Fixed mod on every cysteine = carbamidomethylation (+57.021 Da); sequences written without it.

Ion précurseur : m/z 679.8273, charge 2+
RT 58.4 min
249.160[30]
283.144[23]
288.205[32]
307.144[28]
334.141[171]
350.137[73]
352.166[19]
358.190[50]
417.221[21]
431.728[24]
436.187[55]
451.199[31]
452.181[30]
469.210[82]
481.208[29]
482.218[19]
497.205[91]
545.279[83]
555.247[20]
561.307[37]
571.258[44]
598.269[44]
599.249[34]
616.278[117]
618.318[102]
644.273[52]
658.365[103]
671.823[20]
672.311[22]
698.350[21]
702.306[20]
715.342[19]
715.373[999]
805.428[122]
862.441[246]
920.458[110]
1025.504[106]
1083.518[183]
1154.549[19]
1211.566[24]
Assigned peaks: {"288.205": "y2", "561.307": "y5", "618.318": "y6", "715.373": "y7", "358.190": "y7^2", "862.441": "y8", "431.728": "y8^2", "1025.504": "y9", "1154.549": "y10", "1211.566": "y11", "334.141": "b3", "497.205": "b4", "644.273": "b5", "698.350": "y7-17", "469.210": "a4", "616.278": "a5", "350.137": "int GEY"}
Ranking: {"FGEYFPGTGDLR": 0.99}
Chemical formula: C63H87N15O19; Precursor mass error: +7.2 ppm; Cleavages seen: 8 of 11

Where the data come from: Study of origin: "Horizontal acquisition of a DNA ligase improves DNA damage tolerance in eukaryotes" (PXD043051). The analysed material came from Adineta vaga. Sample details: material: whole animal soluble protein extract. For digestion, trypsin was used. MS used: timsTOF Pro.